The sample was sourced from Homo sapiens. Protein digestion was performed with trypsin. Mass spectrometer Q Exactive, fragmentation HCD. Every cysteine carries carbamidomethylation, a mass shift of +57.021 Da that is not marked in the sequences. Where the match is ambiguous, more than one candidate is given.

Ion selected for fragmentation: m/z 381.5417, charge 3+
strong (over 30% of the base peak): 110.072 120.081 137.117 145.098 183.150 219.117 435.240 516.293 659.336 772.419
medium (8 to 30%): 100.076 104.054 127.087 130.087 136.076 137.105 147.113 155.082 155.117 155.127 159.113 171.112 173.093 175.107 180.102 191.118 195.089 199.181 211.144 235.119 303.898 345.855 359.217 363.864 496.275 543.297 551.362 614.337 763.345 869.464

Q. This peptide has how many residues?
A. 10 residues.

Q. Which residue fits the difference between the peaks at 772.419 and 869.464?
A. The gap equals 97.045 and corresponds to proline (P), which has a residue mass of 97.053.

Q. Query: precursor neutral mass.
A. Using (m/z − 1.00728) × 3, the mass is 1141.603 Da.

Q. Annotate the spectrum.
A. y1 155.127; y3 359.217; y4 496.275; y5 659.336; y6 772.419; y7 869.464; y7(2+) 435.240; b2 173.093; y1-H2O 137.117; b2-H2O 155.082; a2 145.098; imm. H 110.072; imm. F 120.081; imm. Y 136.076

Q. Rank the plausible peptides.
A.
- ATTPLYHGFK(+8.01) [very high, 99%]

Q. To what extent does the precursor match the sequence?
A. The error is +1.9 ppm, given a calculated m/z of 381.5410.

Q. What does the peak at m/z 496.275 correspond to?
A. The ion at m/z 496.275 is y4, corresponding to the last 4 residues (HGFK), charge 1+.

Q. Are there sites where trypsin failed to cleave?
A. Missed sites: 0.

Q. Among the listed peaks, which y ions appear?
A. y1, y3, y4, y5, y6 and y7.